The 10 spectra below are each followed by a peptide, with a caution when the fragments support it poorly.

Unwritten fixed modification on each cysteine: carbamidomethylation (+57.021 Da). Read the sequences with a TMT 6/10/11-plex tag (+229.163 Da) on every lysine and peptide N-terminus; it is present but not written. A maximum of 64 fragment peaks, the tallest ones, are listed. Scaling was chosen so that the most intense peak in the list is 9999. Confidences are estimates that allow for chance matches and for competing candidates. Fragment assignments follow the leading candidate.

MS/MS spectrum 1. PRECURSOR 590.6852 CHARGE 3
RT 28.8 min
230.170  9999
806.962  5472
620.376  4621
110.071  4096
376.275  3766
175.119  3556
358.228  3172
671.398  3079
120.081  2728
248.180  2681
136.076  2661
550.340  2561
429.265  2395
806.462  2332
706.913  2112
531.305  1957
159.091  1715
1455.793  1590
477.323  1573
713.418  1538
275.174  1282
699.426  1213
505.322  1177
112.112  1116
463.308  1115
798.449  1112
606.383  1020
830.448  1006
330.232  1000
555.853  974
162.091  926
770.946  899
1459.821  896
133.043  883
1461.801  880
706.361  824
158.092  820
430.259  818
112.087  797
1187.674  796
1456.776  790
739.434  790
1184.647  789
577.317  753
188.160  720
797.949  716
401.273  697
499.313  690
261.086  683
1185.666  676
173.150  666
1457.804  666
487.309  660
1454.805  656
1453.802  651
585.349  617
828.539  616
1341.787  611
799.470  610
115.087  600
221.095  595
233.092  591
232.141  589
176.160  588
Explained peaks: no ion series assigned
Candidate peptides: not identified
Measured neutral mass: 1769.034 Da

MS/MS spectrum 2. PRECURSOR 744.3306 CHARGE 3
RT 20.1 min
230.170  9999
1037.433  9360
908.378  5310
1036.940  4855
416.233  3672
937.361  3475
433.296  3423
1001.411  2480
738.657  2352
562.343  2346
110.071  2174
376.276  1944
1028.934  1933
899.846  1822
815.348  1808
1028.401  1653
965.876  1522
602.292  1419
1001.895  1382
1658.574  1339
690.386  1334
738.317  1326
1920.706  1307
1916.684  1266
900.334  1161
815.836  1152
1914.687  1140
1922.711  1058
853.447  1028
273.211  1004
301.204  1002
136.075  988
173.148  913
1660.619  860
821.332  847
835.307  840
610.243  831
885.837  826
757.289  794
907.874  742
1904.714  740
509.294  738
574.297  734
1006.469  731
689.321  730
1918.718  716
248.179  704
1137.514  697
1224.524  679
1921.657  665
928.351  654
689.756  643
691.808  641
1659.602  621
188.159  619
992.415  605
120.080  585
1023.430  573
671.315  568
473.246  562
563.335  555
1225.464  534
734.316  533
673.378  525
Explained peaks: no ion series assigned
Candidate peptides: no peptide assigned
Measured neutral mass: 2229.970 Da

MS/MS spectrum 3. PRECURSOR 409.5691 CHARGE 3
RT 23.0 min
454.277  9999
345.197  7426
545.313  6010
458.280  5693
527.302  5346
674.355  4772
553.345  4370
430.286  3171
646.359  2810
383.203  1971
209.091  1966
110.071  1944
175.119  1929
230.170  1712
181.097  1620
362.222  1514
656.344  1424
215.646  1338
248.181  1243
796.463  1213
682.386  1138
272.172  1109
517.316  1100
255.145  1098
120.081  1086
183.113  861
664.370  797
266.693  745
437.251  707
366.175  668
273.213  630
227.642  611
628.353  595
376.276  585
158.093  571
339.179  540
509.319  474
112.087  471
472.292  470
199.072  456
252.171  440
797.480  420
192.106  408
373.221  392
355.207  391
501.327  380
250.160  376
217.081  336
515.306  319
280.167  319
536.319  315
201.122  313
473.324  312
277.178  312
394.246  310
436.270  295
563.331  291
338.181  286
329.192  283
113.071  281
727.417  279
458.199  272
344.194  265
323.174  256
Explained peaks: no ion series assigned
Candidate peptides: no confident match
Measured neutral mass: 1225.685 Da

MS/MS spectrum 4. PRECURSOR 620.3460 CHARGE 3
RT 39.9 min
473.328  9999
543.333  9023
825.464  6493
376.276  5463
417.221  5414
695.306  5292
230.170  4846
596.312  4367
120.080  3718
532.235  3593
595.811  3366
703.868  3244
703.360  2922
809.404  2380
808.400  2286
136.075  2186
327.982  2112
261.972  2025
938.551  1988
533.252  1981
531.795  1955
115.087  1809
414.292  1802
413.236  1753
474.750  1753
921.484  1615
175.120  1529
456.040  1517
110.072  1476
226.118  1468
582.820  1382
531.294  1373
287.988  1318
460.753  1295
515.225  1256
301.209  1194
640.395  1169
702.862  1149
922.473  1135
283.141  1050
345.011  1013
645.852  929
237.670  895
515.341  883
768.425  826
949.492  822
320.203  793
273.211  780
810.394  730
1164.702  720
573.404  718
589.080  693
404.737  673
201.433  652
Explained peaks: 175.120 -> y1 +R, 417.221 -> y4 +GNA, 695.306 -> y6 +YN(deam), 808.400 -> y7 +L, 921.484 -> y8 +L, 301.209 -> b1 +A, 414.292 -> b2 +L, 543.333 -> b3 +E, 640.395 -> b4 +P, 825.464 -> b6 +QG, 938.551 -> b7 +L, 1164.702 -> b9 +LL, 515.225 -> y5-NH3, 273.211 -> a1, 515.341 -> a3, 283.141 -> int PQG, 136.075 -> immonium Y, 230.170 -> tag ion, 809.404 -> y7 iso1
Candidate peptides:
* ALEPQGLLLYN(deam)GNAR (confidence 99%)
Measured neutral mass: 1858.016 Da

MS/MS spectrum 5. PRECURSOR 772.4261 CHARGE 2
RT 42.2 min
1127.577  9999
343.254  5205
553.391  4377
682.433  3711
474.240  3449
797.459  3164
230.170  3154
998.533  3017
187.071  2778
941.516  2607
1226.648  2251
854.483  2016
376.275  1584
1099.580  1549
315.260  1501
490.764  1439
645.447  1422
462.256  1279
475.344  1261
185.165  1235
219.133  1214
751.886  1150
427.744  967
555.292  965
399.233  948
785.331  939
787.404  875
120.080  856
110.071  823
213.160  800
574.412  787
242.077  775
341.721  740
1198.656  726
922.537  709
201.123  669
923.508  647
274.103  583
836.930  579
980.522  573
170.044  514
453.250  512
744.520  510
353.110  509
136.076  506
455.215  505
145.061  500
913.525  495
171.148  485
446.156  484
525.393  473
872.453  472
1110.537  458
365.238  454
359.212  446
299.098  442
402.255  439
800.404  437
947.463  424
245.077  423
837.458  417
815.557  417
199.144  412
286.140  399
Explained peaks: 219.133 -> y2 +LS, 343.254 -> b1 +I, 553.391 -> b3 +PI, 682.433 -> b4 +E, 797.459 -> b5 +D, 854.483 -> b6 +G, 941.516 -> b7 +S, 998.533 -> b8 +G, 1127.577 -> b9 +E, 1226.648 -> b10 +V, 201.123 -> y2-H2O, 923.508 -> b7-H2O, 980.522 -> b8-H2O, 315.260 -> a1, 525.393 -> a3, 913.525 -> a7, 1099.580 -> a9, 1198.656 -> a10, 145.061 -> int GS, 171.148 -> int VV-CO, 185.165 -> int VL-CO, 187.071 -> int GE, 199.144 -> int VV, 213.160 -> int VL, 245.077 -> int ED, 274.103 -> int SGE, 286.140 -> int GEV, 455.215 -> int PIED, 230.170 -> tag ion
Candidate peptides:
* IPIEDGSGEVVLS (confidence 99%)
Measured neutral mass: 1542.838 Da

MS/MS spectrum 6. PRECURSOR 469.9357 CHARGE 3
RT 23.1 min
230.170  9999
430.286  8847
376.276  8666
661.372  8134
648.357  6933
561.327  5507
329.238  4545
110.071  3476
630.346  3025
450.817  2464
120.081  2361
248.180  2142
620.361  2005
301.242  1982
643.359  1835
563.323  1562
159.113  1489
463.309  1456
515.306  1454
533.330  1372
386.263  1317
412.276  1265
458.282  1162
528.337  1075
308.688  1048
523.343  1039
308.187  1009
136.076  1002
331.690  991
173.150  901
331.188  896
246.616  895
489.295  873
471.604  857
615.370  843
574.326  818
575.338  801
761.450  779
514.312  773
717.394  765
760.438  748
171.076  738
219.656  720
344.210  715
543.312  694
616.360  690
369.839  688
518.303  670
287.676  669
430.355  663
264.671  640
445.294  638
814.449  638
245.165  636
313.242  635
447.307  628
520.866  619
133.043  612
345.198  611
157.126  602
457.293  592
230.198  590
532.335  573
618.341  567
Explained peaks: 376.276 -> y1 +K, 463.309 -> y2 +S, 661.372 -> y4 +DT(-h2o), 331.188 -> y4++, 760.438 -> y5 +V, 329.238 -> b1 +V, 430.286 -> b2 +T, 561.327 -> b3 +M, 648.357 -> b4 +S, 445.294 -> y2-H2O, 528.337 -> y3-H2O, 264.671 -> y3-H2O++, 643.359 -> y4-H2O, 412.276 -> b2-H2O, 543.312 -> b3-H2O, 630.346 -> b4-H2O, 301.242 -> a1, 533.330 -> a3, 620.361 -> a4, 171.076 -> int T(-h2o)S, 230.170 -> tag ion
Candidate peptides:
* VTMSVDT(-h2o)SK (confidence 70%)
* VTMSVD(-h2o)TSK (confidence 15%)
The fragments leave the site open.
Measured neutral mass: 1406.785 Da

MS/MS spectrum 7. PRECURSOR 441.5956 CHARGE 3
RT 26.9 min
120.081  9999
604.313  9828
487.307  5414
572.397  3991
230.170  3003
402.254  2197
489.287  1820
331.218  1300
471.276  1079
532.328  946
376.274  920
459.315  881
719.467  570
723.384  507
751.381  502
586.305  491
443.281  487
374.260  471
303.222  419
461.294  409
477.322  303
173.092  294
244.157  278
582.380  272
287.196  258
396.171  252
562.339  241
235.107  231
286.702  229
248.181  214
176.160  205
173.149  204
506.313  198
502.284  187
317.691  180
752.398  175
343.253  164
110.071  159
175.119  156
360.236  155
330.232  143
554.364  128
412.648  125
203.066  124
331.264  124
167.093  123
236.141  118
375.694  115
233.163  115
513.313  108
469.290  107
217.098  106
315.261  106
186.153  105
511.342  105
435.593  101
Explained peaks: 376.274 -> y1 +K, 459.315 -> y2 +T(-h2o), 572.397 -> y3 +I, 286.702 -> y3++, 719.467 -> y4 +F, 360.236 -> y4++, 331.218 -> b1 +T, 402.254 -> b2 +A, 489.287 -> b3 +S, 604.313 -> b4 +D, 751.381 -> b5 +F, 471.276 -> b3-H2O, 586.305 -> b4-H2O, 303.222 -> a1, 374.260 -> a2, 461.294 -> a3, 723.384 -> a5, 435.593 -> prec-H2O+++, 203.066 -> int SD, 120.081 -> immonium F, 230.170 -> tag ion
Candidate peptides:
* TASDFIT(-h2o)K (confidence 85%)
Measured neutral mass: 1321.765 Da

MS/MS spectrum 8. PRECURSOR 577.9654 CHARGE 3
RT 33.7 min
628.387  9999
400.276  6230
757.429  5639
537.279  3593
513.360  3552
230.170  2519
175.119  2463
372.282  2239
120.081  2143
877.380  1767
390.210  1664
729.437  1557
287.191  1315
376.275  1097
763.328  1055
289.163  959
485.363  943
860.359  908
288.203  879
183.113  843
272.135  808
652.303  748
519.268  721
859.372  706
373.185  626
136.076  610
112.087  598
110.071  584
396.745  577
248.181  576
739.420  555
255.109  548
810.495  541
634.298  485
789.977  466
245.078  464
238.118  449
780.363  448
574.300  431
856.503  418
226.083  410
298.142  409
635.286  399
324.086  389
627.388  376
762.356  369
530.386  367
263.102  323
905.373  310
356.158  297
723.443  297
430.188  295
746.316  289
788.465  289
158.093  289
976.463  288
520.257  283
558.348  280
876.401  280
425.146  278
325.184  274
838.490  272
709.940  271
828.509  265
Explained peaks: no ion series assigned
Candidate peptides: unknown
Measured neutral mass: 1730.874 Da

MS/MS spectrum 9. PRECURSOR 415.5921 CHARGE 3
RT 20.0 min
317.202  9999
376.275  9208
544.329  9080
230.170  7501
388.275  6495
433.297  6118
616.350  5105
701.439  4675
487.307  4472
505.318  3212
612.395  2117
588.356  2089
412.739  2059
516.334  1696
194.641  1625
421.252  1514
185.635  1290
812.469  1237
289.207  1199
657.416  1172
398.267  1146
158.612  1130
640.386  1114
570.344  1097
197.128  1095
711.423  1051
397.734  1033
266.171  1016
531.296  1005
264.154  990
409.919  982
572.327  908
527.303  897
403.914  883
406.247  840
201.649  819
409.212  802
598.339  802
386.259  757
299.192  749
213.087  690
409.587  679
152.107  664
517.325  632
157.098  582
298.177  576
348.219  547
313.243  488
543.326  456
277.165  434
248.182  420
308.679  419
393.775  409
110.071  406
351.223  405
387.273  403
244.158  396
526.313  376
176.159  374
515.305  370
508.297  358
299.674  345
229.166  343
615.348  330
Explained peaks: 376.275 -> y1 +K, 505.318 -> y2 +E, 588.356 -> y3 +T(-h2o), 701.439 -> y4 +L, 351.223 -> y4++, 317.202 -> b1 +S, 544.329 -> b3 +VQ, 657.416 -> b4 +L, 487.307 -> y2-H2O, 244.158 -> y2-H2O++, 570.344 -> y3-H2O, 812.469 -> y5-NH3, 406.247 -> y5-H2O++, 526.313 -> b3-H2O, 527.303 -> b3-NH3, 640.386 -> b4-NH3, 289.207 -> a1, 388.275 -> a2, 516.334 -> a3, 409.587 -> prec-H2O+++, 409.919 -> prec-NH3+++, 197.128 -> int LT(-h2o), 213.087 -> int T(-h2o)E, 230.170 -> tag ion
Candidate peptides:
* SVQLT(-h2o)EK (confidence 75%)
* SVQLTE(-h2o)K (confidence 15%)
The fragments leave the site open.
Measured neutral mass: 1243.754 Da

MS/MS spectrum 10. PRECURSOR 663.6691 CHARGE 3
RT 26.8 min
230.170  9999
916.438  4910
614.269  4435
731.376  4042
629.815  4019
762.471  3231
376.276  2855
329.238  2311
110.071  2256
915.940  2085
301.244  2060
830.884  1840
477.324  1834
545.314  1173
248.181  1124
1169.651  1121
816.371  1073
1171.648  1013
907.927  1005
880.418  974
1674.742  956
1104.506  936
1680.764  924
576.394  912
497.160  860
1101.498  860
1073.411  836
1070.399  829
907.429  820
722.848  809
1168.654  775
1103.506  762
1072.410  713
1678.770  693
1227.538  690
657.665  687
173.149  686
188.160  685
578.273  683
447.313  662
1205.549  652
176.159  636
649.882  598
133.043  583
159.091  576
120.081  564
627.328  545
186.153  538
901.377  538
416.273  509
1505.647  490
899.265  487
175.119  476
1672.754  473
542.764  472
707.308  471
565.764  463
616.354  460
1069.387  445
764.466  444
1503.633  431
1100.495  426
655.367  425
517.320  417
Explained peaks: 376.276 -> y1 +K, 477.324 -> y2 +T, 576.394 -> y3 +V, 762.471 -> y4 +W, 629.815 -> y9++, 722.848 -> y11++ +AD, 830.884 -> y13++ +SE, 329.238 -> b1 +V, 416.273 -> b2 +S, 545.314 -> b3 +E, 616.354 -> b4 +A, 731.376 -> b5 +D, 1227.538 -> b10, 301.244 -> a1, 517.320 -> a3, 657.665 -> prec-H2O+++, 159.091 -> immonium W, 230.170 -> tag ion
Candidate peptides:
* VSEADSSNADWVTK with a sodium ion in place of a proton (+21.982 Da); the site is not settled (confidence 90%)
Measured neutral mass: 1987.985 Da

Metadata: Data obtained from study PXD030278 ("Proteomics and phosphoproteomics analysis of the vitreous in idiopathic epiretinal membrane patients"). Species: Homo sapiens. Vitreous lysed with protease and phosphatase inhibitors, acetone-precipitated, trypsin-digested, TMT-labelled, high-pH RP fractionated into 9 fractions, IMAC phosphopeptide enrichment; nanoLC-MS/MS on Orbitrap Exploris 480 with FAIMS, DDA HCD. Digest: trypsin. The instrument in this experiment was Orbitrap Exploris 480; ions were fragmented by HCD.